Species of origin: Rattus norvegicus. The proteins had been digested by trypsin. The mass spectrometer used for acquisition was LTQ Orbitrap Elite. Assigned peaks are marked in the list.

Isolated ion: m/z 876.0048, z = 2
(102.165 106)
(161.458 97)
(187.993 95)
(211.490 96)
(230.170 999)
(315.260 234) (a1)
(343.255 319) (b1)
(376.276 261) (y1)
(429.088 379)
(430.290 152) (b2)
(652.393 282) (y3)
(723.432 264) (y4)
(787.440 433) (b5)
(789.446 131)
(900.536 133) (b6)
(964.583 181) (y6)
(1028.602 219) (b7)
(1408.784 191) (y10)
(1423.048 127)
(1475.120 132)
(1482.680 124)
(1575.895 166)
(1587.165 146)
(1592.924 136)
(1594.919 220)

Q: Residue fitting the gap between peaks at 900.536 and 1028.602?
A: A difference of 128.066 is observed; it matches glutamine (Q), residue mass 128.059.

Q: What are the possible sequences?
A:
1. [+229.1629]-ISLEDIQAFEK[+229.1629] (very strong, 99%)

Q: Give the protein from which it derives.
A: DnaJ heat shock protein family (Hsp40) member C9 (Dnajc9, A0ABK0KXH0), residues 108 to 118.

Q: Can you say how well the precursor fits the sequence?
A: Calculated m/z 876.0032 implies an error of +1.8 ppm.

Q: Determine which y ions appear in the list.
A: y1, y3, y4, y6 and y10.